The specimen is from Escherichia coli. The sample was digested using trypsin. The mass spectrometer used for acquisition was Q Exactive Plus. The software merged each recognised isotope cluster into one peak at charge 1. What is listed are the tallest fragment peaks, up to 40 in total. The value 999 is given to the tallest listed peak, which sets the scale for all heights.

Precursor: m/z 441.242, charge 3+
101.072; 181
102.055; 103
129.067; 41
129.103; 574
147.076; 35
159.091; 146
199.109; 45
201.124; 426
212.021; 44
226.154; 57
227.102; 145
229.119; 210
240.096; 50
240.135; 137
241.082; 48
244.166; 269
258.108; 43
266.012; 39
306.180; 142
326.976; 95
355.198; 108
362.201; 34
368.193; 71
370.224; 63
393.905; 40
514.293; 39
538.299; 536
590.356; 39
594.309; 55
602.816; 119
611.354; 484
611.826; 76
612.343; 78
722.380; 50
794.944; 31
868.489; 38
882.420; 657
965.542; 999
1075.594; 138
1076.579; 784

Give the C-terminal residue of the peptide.
Lysine [K].

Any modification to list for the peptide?
Negative.

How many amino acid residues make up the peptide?
The peptide is 12 residues long.

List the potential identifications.
1. VEQPEKPAAQPK (0.99)

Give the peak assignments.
[(101.072, "imm Q"), (102.055, "imm E"), (129.103, "y1-18"), (199.109, "int. PE-28"), (201.124, "a2"), (226.154, "y2-18"), (227.102, "int. PE"), (229.119, "b2"), (240.096, "int. EQ-18"), (240.135, "int. PAA"), (244.166, "y2"), (258.108, "int. EQ"), (306.180, "y6(2+)"), (355.198, "y3-17"), (368.193, "int. PAAQ"), (370.224, "y7(2+)"), (538.299, "y10-18(2+)"), (602.816, "y11-18(2+)"), (611.354, "y6"), (611.826, "y11(2+)"), (868.489, "y8"), (965.542, "y9"), (1075.594, "y10-18"), (1076.579, "y10-17")]

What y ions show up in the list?
y2, y6, y7, y8, y9 and y11.

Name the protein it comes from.
Small ribosomal subunit protein uS3 (rpsC, P0A7V5), residues 214 to 225.

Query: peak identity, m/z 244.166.
Identity of m/z 244.166: y2 - the last 2 residues (PK), charge 1+.